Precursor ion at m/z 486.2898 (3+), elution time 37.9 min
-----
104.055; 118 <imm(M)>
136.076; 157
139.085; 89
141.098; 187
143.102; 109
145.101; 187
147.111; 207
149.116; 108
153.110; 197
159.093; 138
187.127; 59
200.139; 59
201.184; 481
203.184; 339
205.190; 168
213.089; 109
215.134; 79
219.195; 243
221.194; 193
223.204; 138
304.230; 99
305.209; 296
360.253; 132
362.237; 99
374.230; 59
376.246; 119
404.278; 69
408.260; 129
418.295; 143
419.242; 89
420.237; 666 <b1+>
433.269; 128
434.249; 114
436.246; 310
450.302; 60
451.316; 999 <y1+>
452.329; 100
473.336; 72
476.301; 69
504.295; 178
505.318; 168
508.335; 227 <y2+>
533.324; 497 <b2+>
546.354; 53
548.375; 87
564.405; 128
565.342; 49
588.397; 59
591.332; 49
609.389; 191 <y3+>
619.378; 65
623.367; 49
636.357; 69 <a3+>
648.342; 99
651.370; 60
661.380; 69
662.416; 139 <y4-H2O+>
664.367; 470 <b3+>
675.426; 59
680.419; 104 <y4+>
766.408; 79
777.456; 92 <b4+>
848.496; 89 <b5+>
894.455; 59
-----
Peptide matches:
  [+304.2054]-DIMLATGK[+304.2054] [99%]
Mods: an iTRAQ 8-plex tag on the N-terminus and an iTRAQ 8-plex tag on K8 | Protein match: Fatty acid synthase (FASN, P49327) | Residues: 1575-1582 | Protein's organism: Homo sapiens | Order taken from the database: none

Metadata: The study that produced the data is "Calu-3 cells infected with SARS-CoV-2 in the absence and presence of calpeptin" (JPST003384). This sample is of Homo sapiens origin. Conditions of this sample: strain: Calu-3; material: cells. Enzymatic digestion was performed using trypsin. Source instrument: TripleTOF 5600.